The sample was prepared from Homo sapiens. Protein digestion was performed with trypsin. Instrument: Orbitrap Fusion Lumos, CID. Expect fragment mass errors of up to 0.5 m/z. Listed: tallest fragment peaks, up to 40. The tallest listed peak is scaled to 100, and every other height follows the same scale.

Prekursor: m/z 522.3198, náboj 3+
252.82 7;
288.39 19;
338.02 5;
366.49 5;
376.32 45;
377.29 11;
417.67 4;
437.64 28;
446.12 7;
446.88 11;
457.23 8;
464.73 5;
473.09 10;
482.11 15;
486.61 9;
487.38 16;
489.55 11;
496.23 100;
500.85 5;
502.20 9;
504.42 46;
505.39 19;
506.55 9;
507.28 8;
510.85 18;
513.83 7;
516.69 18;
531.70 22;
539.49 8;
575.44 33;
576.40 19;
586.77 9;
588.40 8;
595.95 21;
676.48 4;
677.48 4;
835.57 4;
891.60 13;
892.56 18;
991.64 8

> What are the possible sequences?
(+229.16)-LYGLGTGVAQK(+229.16), 99%

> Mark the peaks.
m/z 376.32: y1+
m/z 504.42: y2+
m/z 252.82: y2++
m/z 575.44: y3+
m/z 288.39: y3++
m/z 338.02: y4++
m/z 366.49: y5++
m/z 502.20: y8++
m/z 676.48: b4+
m/z 417.67: b6++
m/z 891.60: b7+
m/z 496.23: b8++
m/z 531.70: b9++
m/z 516.69: precursor-H2O+++
m/z 377.29: y1+ 13C
m/z 505.39: y2+ 13C

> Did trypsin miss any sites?
None.